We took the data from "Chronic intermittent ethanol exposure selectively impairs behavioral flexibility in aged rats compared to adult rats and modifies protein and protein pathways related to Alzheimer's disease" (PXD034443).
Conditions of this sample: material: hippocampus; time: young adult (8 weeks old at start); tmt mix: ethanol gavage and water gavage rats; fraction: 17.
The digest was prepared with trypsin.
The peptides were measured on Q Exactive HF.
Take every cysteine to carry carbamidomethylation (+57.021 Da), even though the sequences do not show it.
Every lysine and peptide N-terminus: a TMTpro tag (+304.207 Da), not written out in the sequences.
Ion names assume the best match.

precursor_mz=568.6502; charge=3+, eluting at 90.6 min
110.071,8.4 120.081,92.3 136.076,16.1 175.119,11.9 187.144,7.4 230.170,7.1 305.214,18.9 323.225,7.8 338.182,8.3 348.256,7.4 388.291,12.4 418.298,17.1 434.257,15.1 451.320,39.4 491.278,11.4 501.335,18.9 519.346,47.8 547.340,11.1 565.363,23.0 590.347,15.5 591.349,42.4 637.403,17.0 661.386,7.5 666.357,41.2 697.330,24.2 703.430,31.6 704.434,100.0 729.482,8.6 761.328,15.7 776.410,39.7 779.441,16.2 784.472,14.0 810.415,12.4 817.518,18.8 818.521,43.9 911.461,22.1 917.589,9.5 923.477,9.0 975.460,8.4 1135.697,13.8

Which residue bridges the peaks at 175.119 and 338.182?
Gap of 163.063 observed, consistent with residue mass 163.063 for tyrosine (Y).

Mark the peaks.
| m/z | ion |
|---|---|
| 175.119 | y1 +R |
| 338.182 | y2 +Y |
| 761.328 | y5 +FM[Oxidation]E |
| 975.460 | y7 +TI |
| 418.298 | b1 +L |
| 519.346 | b2 +T |
| 729.482 | b4 +PI |
| 697.330 | y5-CH4SO |
| 810.415 | y6-CH4SO |
| 911.461 | y7-CH4SO |
| 501.335 | b2-H2O |
| 120.081 | imm F |
| 136.076 | imm Y |
| 305.214 | intact tag |

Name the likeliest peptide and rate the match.
LTPITIFM[Oxidation]EYR
Est. probability: 99%